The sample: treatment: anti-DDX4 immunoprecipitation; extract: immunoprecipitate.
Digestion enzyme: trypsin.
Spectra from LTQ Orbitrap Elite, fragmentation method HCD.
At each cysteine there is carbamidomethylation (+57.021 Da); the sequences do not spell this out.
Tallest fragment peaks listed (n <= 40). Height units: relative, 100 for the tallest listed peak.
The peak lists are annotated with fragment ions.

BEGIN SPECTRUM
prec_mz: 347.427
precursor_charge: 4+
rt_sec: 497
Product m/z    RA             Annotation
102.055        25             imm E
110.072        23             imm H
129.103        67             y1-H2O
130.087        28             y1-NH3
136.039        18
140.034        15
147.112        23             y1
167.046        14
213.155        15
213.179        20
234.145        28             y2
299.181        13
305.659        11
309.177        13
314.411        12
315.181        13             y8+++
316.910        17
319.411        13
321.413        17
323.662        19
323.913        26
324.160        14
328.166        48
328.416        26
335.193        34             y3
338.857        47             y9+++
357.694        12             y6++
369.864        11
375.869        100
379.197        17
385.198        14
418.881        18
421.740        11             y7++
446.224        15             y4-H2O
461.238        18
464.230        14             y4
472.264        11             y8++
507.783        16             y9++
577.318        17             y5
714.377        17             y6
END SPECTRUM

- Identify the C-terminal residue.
  The residue is lysine (K).

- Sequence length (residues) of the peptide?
  Number of residues: 12.

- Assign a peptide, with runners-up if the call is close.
  NEEATKHLETSK
Estimated probability: 99%
Close rivals: none

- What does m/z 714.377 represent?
  The peak at m/z 714.377 belongs to y6, i.e. the last 6 residues (HLETSK), charge 1+.